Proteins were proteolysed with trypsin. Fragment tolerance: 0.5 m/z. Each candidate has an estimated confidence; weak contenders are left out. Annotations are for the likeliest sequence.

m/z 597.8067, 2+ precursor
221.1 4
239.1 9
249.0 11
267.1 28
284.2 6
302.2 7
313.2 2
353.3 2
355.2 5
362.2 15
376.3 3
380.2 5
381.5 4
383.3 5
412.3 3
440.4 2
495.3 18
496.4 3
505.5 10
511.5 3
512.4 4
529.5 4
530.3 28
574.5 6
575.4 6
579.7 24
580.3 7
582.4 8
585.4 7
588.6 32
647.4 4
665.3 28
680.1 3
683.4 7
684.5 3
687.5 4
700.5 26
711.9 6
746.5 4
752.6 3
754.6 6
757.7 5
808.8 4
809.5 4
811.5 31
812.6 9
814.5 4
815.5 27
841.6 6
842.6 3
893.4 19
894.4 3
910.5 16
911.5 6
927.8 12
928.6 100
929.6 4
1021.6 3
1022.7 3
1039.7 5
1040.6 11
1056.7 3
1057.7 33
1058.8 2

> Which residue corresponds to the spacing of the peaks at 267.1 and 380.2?
The peaks are 113.1 apart, matching leucine or isoleucine (L/I) with residue mass 113.1.

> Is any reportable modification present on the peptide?
Reportable modification: yes; a heavy SILAC label on K10.

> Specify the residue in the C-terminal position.
That is lysine (K).

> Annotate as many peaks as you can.
239.1 -> a2, 249.0 -> b2-H2O, 267.1 -> b2, 284.2 -> y2-H2O, 302.2 -> y2, 362.2 -> b3-H2O, 380.2 -> b3, 495.3 -> b4, 496.4 -> b4 isotope, 512.4 -> y4-H2O, 530.3 -> y4, 588.6 -> precursor-H2O++, 647.4 -> b6-H2O, 665.3 -> b6, 683.4 -> y6-NH3, 684.5 -> y6-NH3 isotope, 700.5 -> y6, 815.5 -> y7, 893.4 -> b8, 894.4 -> b8 isotope, 910.5 -> y8-H2O, 928.6 -> y8, 929.6 -> y8 isotope, 1039.7 -> y9-H2O, 1040.6 -> b9, 1057.7 -> y9, 1058.8 -> y9 isotope

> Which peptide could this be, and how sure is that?
HELDVAPMFK[Label:13C(6)15N(2)] (confidence 99%)